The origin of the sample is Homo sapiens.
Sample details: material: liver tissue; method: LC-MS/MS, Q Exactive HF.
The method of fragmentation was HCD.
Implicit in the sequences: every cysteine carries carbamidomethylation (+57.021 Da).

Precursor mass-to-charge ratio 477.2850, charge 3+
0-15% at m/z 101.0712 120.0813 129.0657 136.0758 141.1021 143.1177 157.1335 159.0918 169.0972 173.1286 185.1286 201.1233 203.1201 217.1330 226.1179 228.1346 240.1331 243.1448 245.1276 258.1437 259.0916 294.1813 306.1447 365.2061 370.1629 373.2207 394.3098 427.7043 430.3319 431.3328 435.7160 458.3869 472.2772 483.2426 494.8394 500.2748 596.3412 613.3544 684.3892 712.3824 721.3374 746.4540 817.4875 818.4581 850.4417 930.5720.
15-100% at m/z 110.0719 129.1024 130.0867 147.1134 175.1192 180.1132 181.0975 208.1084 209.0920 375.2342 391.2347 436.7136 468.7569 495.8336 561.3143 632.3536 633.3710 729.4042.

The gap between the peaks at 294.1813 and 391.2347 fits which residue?
A residue mass of 97.0528, that of proline (P), matches the observed gap of 97.0534.

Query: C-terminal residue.
Lysine, symbol K.

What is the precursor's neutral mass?
With 1.00728 as the proton mass, (m/z − 1.00728) × 3 = 1428.833 Da.

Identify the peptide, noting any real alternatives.
KEEILAINKPFK - confident

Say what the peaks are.
129.1024	y1-H2O+
391.2347	y3+
147.1134	y1+
633.3710	y5+
130.0867	y1-NH3+
500.2748	b4+
120.0813	imm F
817.4875	y7+
746.4540	y6+
684.3892	b6+
294.1813	y2+
613.3544	b5+
370.1629	b3-NH3+
472.2772	a4+
373.2207	y3-H2O+
258.1437	b2+
240.1331	b2-H2O+
483.2426	b4-NH3+
930.5720	y8+
Probable co-eluting peptide: QPPAWSIR [z=2] - y1+ 175.1192, b2+ 226.1179, y3+ 375.2342, y4+ 561.3143, y5+ 632.3536, y6+ 729.4042